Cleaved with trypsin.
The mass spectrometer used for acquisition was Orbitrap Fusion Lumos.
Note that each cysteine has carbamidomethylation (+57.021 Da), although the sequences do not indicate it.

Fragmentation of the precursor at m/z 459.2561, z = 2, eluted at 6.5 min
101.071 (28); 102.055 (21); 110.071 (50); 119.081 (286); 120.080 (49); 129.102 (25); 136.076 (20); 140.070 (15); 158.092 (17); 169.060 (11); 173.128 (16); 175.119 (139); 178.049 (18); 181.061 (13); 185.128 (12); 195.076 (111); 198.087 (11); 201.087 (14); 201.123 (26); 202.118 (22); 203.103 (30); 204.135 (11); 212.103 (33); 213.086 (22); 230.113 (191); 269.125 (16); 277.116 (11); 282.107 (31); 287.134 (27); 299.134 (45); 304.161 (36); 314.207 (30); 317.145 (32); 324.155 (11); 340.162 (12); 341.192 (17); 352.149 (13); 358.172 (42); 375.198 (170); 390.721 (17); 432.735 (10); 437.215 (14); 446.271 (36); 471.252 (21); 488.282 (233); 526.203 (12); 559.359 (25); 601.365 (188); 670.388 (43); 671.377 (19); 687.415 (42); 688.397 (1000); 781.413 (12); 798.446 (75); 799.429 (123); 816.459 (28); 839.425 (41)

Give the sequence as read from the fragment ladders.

For precursor m/z 459.2561 and charge 2+: neutral mass 916.498 Da.

The y series goes from the C-terminus, and its starting value is water plus a proton (19.018):
y1 175.119: +156.101 = R
y2 304.161: +129.042 = E
y3 375.198: +71.037 = A
y4 488.282: +113.084 = L/I
y5 601.365: +113.083 = L/I
y6 688.397: +87.032 = S
y7 816.459: +128.062 = Q
Remaining mass between the last y ion and MH+: 101.05 = T

The b ions, taken from the N-terminus, build up from a proton (1.007):
b2 230.113: +229.106 = a gap consistent with Q + T
b3 317.145: +87.032 = S

TQSLLAER matches; calculated mass 916.498 Da. These steps cannot tell L from I.

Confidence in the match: near certain, 99%
Matched peaks: immonium Q = 101.071, immonium E = 102.055, y1-NH3 = 158.092, internal SL-CO = 173.128, y1 = 175.119, internal LA = 185.128, internal AE = 201.087, internal SL = 201.123, a2 = 202.118, b2-H2O = 212.103, b2-NH3 = 213.086, b2 = 230.113, y2-NH3 = 287.134, b3-H2O = 299.134, y2 = 304.161, internal SLL = 314.207, b3 = 317.145, y3-NH3 = 358.172, y3 = 375.198, y4-NH3 = 471.252, y4 = 488.282, y5 = 601.365, y6-H2O = 670.388, y6-NH3 = 671.377, y6 = 688.397, y7-H2O = 798.446, y7-NH3 = 799.429, y7 = 816.459